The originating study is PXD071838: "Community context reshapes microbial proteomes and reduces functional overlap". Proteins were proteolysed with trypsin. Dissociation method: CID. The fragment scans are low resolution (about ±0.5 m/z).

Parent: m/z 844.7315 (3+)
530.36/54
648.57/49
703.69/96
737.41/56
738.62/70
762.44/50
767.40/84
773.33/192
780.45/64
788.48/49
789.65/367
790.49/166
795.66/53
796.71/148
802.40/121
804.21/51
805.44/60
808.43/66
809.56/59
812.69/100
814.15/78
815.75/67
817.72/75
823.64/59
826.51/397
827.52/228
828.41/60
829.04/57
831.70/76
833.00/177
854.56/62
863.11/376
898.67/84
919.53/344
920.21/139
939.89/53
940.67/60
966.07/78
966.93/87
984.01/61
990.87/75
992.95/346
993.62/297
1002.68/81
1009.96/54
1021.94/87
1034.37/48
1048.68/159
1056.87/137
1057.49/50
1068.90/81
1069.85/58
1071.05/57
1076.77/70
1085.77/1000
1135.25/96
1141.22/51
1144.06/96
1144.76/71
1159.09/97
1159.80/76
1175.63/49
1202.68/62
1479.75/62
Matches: {"GASFGQFLFTADSLSNVHEYDAR": "high, 99%"}
PTMs: none; Formula: C113H162N30O37; Calculated monoisotopic mass: 2531.1717 Da; Precursor mass error: +0.4 ppm; Share of listed intensity explained: 44%; Source protein: Uridine phosphorylase (SAMN02745229_04055, A0A1M6GAB7); Protein positions: 211-233; Protein's organism: Butyrivibrio fibrisolvens; Observed mass: 2531.173 Da
Peak annotations: 703.69 y12++ | 773.33 y6-NH3 or y20+++ | 789.65 y14++ | 802.40 y21+++ | 808.43 b8 | 863.11 y15++ | 919.53 y16++ | 940.67 b18++ | 992.95 y17++ | 1056.87 y18++ | 1085.77 y19++ | 1135.25 b21-H2O++ | 1144.06 b21++ | 1159.09 y20++ | 1202.68 y21++